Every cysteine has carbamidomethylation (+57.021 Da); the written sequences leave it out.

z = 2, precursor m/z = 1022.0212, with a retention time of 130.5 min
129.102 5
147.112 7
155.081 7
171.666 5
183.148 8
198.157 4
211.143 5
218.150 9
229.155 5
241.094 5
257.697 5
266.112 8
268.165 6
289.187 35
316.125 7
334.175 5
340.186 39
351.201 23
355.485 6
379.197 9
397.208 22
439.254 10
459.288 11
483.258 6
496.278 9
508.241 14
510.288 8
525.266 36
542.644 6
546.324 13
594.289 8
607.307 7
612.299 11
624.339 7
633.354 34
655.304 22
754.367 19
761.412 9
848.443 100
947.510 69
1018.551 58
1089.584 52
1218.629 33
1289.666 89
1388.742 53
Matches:
1. [Carbamyl]-SQGPLEVAEAAVSQSSGLAAK [0.80]
Measured neutral mass: 2042.028 Da
Fragment ions: 147.112 y1, 218.150 y2, 289.187 y3, 459.288 y5, 546.324 y6, 633.354 y7, 761.412 y8, 848.443 y9, 947.510 y10, 1018.551 y11, 1089.584 y12, 1218.629 y13, 1289.666 y14, 1388.742 y15, 316.125 b3, 655.304 b6, 754.367 b7, 129.102 y1-18, 241.094 b2-18, 155.081 int. GP, 183.148 int. PL-28, 211.143 int. PL, 268.165 int. GPL, 340.186 int. PLE, 397.208 int. GPLE, 439.254 int. PLEV, 510.288 int. PLEVA

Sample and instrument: The sample was sourced from Homo sapiens. The peptides come from proteins digested with trypsin. The spectra were recorded on Q Exactive.